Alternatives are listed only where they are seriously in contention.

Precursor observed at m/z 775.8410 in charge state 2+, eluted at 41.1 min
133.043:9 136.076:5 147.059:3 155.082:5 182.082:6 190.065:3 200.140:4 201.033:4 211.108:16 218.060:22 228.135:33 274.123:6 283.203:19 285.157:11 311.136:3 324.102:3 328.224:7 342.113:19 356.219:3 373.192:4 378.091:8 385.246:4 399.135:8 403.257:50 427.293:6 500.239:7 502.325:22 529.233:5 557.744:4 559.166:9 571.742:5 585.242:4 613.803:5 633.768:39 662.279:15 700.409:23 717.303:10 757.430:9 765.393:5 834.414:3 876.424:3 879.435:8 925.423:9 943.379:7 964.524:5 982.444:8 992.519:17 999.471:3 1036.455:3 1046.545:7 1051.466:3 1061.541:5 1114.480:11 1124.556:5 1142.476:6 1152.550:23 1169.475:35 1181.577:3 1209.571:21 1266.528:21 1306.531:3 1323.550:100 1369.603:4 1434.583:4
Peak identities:
y(1) +Y: 182.08
y(2) +C(cam): 342.11
y(3) +G: 399.14
y(4) +C(cam): 559.17
y(7) +RDL: 943.38
y(9) +PE: 1169.48
y(9)(2+): 585.24
y(10) +P: 1266.53
y(10)(2+): 633.77
y(11) +G: 1323.55
y(11)(2+): 662.28
b(2) +VQ: 228.14
b(3) +G: 285.16
b(8): 879.44
b(9) +L: 992.52
b(10) +C(cam): 1152.55
b(11) +G: 1209.57
b(12) +C(cam): 1369.60
y(2)-H2O: 324.10
y(11)-NH3: 1306.53
y(12)-NH3: 1434.58
y(12)-H2O(2+): 717.30
b(2)-NH3: 211.11
a(2): 200.14
a(9): 964.52
a(10): 1124.56
a(11): 1181.58
int(GP): 155.08
int(C(cam)G-CO): 190.07
int(C(cam)G): 218.06
int(LC(cam)): 274.12
int(C(cam)GC(cam)): 378.09
imm(C(cam)): 133.04
imm(Y): 136.08
Sequence: VQGPPERDLC(cam)GC(cam)Y (firm)
Calculated mass: 1549.6653 Da | Precursor error: +1.4 ppm | Matched intensity: 66% | Cleavages seen: 9 of 12 | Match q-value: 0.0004 | Observed mass: 1549.667 Da | Cleavage: one end was not made by the enzyme

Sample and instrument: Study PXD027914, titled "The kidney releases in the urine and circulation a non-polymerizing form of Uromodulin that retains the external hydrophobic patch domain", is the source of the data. Taxonomy: Homo sapiens. Sample conditions: method: Orbitrap Fusion Lumos, chymotrypsin digest, EThcD. The peptides result from digestion with chymotrypsin. Fragment ions were generated by HCD.